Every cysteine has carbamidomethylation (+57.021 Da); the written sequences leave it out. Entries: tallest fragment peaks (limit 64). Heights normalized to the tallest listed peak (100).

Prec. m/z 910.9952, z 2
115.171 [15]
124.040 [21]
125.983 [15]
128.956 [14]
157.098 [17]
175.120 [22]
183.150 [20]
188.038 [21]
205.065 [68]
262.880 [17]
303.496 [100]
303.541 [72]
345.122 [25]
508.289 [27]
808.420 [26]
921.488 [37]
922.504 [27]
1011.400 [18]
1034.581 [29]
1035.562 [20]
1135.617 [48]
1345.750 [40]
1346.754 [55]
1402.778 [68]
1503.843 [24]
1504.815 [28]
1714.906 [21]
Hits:
* GM[+15.9949]LTGPITILNWSFVR	99%
Chemical formula: C84H133N21O22S | Theoretical neutral mass: 1819.9655 Da | Precursor error: +5.7 ppm | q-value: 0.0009
Fragment assignments: y_1 175.120 | y_4 508.289 | y_6 808.420 | y_7 921.488 | y_8 1034.581 | y_9 1135.617 | y_11 1345.750 | y_12 1402.778 | y_13 1503.843 | b_2 205.065 | y_11 isotope 1346.754

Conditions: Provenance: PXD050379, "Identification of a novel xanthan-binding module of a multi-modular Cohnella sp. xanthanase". The sample under study is from Cohnella sp. Conditions of this sample: strain: 56 VKM B-36720; genome: JAZDQE000000000; material: culture supernatant (secretome); extract: in-gel tryptic digest. enzyme=trypsin. MS instrument: Q Exactive HF | fragmentation: HCD.